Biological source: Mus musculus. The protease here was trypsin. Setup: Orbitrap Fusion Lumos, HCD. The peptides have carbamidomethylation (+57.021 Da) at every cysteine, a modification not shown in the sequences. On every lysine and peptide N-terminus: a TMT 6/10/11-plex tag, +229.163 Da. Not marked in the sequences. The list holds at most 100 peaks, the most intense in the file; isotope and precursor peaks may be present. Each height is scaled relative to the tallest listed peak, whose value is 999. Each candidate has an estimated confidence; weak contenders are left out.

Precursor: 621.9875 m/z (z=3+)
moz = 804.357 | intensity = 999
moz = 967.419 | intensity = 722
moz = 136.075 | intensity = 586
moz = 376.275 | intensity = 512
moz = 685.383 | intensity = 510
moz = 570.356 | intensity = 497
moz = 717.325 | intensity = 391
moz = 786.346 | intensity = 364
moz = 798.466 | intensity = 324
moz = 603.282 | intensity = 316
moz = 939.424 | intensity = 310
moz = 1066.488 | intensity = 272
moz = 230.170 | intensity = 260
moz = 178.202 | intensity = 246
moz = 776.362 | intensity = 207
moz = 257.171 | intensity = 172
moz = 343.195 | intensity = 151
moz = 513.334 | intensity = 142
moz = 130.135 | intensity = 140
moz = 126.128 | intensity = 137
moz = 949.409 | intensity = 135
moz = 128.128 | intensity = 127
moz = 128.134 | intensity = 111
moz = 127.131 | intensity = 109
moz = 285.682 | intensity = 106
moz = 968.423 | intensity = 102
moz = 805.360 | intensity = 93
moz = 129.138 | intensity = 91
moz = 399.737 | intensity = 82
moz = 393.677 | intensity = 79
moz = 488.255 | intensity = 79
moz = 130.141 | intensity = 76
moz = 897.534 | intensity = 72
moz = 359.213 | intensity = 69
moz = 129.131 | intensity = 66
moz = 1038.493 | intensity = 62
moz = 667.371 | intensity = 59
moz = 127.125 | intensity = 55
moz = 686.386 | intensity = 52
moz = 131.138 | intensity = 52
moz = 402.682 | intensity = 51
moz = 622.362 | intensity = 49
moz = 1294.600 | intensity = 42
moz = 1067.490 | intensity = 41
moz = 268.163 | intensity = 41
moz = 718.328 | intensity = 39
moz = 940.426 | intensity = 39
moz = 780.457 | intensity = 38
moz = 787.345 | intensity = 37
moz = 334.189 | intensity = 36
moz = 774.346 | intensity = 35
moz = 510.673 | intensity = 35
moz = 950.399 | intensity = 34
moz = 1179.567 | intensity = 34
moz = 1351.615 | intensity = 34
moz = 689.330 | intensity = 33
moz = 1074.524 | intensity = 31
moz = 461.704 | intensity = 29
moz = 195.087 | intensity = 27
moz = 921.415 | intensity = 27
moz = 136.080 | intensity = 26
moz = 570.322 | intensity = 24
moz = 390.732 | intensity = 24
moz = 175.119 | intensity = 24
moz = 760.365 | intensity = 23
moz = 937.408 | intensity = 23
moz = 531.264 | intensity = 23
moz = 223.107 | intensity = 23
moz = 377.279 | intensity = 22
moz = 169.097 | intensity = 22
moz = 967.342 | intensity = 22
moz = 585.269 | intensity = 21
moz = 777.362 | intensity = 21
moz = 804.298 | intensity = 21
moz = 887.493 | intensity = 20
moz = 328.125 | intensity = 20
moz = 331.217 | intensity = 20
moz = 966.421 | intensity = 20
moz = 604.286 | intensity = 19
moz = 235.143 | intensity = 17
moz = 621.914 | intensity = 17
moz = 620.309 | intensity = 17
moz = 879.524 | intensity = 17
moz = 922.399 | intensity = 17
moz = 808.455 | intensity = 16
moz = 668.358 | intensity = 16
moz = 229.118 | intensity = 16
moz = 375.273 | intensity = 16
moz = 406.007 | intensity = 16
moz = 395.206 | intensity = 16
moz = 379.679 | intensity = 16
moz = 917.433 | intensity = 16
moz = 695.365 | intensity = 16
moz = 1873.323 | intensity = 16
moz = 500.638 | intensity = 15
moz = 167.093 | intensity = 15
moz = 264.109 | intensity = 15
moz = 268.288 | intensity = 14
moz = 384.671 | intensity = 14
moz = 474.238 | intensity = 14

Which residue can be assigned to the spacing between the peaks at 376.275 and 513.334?
Gap 137.059: histidine (H), residue mass 137.059.

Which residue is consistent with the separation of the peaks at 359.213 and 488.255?
Here the gap is 129.042, a match for glutamate (E) with its residue mass of 129.043.

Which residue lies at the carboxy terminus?
K (lysine).

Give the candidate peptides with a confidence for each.
EEDNSYVIN[Deamidated]GHK (prob. 0.99)

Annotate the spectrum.
126.128  reporter
127.125  reporter
127.131  reporter
128.128  reporter
128.134  reporter
129.131  reporter
129.138  reporter
130.135  reporter
130.141  reporter
131.138  reporter
136.075  imm Y
167.093  int GH-CO
195.087  int GH
229.118  int IN[Deamidated]
230.170  tag ion
257.171  y2++
285.682  y3++
331.217  a1
343.195  y4++
359.213  b1
376.275  y1
377.279  y1 isotope
399.737  y5++
488.255  b2
513.334  y2
570.356  y3
585.269  b3-H2O
603.282  b3
604.286  b3 isotope
667.371  y4-H2O
668.358  y4-NH3
685.383  y4
686.386  y4 isotope
689.330  a4
717.325  b4
718.328  b4 isotope
776.362  a5
777.362  a5 isotope
786.346  b5-H2O
787.345  b5-H2O isotope
798.466  y5
804.357  b5
805.360  b5 isotope
897.534  y6
939.424  a6
940.426  a6 isotope
949.409  b6-H2O
950.399  b6-NH3
967.419  b6
968.423  b6 isotope
1038.493  a7
1066.488  b7
1067.490  b7 isotope
1179.567  b8
1294.600  b9
1351.615  b10